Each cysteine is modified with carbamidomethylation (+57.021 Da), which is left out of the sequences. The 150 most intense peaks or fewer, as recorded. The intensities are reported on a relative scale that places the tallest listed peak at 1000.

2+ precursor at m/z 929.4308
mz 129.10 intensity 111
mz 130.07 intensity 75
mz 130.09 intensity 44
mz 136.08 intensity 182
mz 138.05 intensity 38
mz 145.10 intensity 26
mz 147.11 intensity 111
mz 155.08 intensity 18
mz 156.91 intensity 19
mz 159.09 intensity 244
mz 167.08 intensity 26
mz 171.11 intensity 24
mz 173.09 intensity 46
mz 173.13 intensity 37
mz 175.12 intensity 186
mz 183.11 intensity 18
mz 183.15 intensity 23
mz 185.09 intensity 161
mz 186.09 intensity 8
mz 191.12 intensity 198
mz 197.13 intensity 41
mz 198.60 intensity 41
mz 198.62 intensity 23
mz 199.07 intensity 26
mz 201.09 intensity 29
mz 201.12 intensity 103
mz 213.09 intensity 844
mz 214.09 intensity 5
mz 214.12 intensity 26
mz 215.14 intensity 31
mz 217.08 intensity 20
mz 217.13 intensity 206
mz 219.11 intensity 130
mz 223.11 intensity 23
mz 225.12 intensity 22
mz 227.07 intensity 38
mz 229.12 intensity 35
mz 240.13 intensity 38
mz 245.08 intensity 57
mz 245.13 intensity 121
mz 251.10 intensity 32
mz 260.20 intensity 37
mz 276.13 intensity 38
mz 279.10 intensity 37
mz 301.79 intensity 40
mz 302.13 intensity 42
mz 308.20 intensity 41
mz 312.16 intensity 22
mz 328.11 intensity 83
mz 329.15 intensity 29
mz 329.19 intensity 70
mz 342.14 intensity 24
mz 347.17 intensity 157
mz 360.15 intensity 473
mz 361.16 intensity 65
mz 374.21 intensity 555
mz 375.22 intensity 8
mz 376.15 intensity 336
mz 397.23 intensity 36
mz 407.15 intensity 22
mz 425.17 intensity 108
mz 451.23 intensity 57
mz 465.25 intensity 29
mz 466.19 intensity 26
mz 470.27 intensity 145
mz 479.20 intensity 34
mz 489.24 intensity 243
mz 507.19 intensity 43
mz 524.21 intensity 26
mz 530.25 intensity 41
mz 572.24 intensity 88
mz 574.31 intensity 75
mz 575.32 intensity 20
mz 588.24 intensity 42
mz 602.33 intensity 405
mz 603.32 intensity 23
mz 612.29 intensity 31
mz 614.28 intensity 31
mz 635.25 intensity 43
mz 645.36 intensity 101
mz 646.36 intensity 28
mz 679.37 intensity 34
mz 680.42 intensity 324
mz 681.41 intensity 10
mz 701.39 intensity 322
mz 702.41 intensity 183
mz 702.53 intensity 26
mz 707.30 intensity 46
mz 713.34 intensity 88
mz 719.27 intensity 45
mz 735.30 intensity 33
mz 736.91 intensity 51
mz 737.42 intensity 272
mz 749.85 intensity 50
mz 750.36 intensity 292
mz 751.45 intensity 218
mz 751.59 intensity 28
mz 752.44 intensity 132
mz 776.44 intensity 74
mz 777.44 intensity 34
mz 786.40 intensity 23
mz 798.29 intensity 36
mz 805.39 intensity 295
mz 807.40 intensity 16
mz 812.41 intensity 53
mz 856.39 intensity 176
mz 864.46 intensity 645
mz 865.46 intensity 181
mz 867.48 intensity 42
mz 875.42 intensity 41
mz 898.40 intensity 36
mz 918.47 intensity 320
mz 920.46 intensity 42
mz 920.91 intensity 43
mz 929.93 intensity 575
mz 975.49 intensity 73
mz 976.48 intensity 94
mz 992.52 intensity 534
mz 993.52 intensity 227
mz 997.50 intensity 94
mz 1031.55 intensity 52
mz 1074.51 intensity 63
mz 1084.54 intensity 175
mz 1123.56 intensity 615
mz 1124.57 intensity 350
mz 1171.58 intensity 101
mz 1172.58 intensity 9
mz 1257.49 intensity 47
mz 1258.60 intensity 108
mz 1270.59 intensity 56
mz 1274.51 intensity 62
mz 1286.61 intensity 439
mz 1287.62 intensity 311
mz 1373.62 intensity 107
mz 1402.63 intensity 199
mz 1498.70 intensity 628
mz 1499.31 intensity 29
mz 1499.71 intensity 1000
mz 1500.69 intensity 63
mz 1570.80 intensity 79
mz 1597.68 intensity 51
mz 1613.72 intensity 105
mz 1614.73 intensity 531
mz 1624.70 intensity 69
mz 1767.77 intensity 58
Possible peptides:
1. FPDPDYMQYVIDQAR (0.99)
Chemical formula: C84H120N20O26S | Bond coverage: 11 of 14 | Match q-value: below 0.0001 | Source protein: Beta-galactosidase (SMACR_01325, A0A8S8ZXG7) | Residues: 196-210 | Organism: Sordaria macrospora | Neutral mass: 1856.847 Da | Residues the ladder does not order: F1-P2, P4-D5, Q13-A14
Peaks accounted for: 1499.71 [y12 13C]; 864.46 [y7]; 1498.70 [y12]; 1123.56 [y9]; 374.21 [y3]; 992.52 [y8]; 360.15 [b3]; 1286.61 [y10]; 602.33 [y5]; 1124.57 [y9 13C]; 376.15 [PDY internal]; 701.39 [y6]; 1287.62 [y10 13C]; 489.24 [y4]; 993.52 [y8 13C]; 217.13 [a2]; 175.12 [y1]; 136.08 [imm(Y)]; 865.46 [y7 13C]; 245.13 [b2]; 425.17 [PDPD internal]; 1613.72 [y13]; 572.24 [b5]; 328.11 [DPD internal]; 975.49 [y8-NH3]; 361.16 [b3 13C]; 749.85 [y12++]; 707.30 [a6]; 719.27 [PDPDYM internal]; 507.19 [PDYM internal]; 920.91 [p-NH3++]; 635.25 [PDYMQ internal]; 735.30 [b6]; 342.14 [b3-H2O]; 375.22 [y3 13C]

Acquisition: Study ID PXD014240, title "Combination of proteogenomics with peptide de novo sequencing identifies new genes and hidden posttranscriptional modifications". Source organism: Sordaria macrospora. Peptides were produced with trypsin as the protease.